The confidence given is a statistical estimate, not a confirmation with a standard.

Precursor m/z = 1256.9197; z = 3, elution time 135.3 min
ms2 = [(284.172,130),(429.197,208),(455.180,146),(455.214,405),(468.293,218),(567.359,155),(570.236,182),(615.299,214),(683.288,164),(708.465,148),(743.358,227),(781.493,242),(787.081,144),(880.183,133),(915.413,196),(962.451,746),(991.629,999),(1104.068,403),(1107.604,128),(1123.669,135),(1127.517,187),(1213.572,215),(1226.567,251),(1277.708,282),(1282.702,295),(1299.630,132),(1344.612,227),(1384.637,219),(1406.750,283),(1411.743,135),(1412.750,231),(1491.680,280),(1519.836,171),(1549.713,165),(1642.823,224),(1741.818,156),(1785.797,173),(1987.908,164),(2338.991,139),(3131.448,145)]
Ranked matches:
1) KEEDIGAGDQGLMFGYATDETEEC[Carbamidomethyl]MPLTIVLAHK (prob. 0.90)
Mods: carbamidomethylation on C24
Molecular formula: C162H254N40O57S3
Calculated monoisotopic mass: 3767.7369 Da
Mass error: +0.1 ppm
Intensity explained: 40%
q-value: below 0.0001
Species: Dicentrarchus labrax
Stretches of unproven order: K1-I5, G6-A7, G8-D9, Q10-L12, G15-E22, C24-M25, P26-L27, T28-I29, L31-A32, H33-K34
Assigned peaks:
284.172  y2
468.293  y4
567.359  y5
781.493  y7
991.629  y9
1282.702  y11
1411.743  y12
615.299  b5
743.358  b7
915.413  b9
1213.572  b12
1344.612  b13
1491.680  b14
1412.750  y12 13C

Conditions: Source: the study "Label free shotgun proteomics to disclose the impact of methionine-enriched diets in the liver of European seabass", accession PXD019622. organism=Dicentrarchus labrax. Liver protein extracted in urea/thiourea/CHAPS, 2-D cleanup, SP3 preparation, Trypsin/LysC digestion; nanoLC on 50 cm C18 EASY-Spray column coupled to Q Exactive, positive DDA top-10 HCD; TOP3 precursor-intensity label-free quantification. Sample details: material: liver; time: 85 days of feeding. The protease here was trypsin. The instrument in this experiment was Q Exactive.